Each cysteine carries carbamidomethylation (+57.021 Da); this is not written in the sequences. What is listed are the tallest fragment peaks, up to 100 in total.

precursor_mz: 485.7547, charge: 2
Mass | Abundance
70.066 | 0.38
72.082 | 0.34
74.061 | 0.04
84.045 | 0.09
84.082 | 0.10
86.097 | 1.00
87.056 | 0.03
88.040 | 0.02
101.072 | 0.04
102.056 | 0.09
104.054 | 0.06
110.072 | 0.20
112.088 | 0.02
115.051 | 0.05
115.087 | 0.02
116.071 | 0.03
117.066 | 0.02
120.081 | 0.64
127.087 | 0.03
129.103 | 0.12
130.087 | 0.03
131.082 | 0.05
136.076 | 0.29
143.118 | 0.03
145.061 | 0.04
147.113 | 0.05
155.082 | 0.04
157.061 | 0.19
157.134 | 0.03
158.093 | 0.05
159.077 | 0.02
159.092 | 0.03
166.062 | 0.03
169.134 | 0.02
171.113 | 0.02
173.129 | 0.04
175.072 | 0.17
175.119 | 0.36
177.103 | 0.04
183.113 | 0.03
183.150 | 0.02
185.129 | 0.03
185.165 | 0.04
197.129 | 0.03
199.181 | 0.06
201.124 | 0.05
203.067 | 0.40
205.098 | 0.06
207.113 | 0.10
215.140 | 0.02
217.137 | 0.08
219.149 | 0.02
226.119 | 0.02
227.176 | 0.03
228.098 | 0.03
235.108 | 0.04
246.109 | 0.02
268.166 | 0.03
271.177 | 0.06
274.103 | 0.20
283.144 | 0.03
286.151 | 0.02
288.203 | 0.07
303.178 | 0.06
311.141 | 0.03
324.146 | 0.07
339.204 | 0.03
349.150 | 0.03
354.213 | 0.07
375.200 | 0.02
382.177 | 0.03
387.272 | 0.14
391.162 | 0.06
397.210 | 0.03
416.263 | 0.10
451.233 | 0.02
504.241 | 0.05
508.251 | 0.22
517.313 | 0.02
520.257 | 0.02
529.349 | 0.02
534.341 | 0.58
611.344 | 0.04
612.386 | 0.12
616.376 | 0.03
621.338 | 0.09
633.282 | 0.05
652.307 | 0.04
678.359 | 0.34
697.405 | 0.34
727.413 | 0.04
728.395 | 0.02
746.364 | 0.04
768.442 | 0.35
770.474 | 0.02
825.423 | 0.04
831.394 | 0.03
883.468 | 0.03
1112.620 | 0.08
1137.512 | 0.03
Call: SDAYFVLR [99%]
Mods: none | Formula: C45H67N11O13 | Bonds covered: 7 of 7 | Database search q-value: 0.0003 | Observed mass: 969.495 Da | Order taken from the database: none
Explained peaks: 175.119 -> y1+; 288.203 -> y2+; 387.272 -> y3+; 534.341 -> y4+; 697.405 -> y5+; 768.442 -> y6+; 883.468 -> y7+; 203.067 -> b2+; 274.103 -> b3+; 158.093 -> y1-NH3+; 271.177 -> y2-NH3+; 517.313 -> y4-NH3+; 175.072 -> a2+; 246.109 -> a3+; 207.113 -> AY-CO internal; 235.108 -> AY internal; 283.144 -> YF-CO internal; 311.141 -> YF internal; 382.177 -> AYF internal; 72.082 -> imm. V; 86.097 -> imm. L/I; 88.040 -> imm. D; 112.088 -> imm. R-NH3; 120.081 -> imm. F; 136.076 -> imm. Y

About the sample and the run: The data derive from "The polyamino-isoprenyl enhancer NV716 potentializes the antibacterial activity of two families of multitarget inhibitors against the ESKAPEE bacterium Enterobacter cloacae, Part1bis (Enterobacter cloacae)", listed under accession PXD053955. Derived from Enterobacter cloacae. Proteins were cut into peptides with trypsin. Recorded on Q Exactive Plus. Fragments with a clear isotope pattern were recalculated as singly charged ions.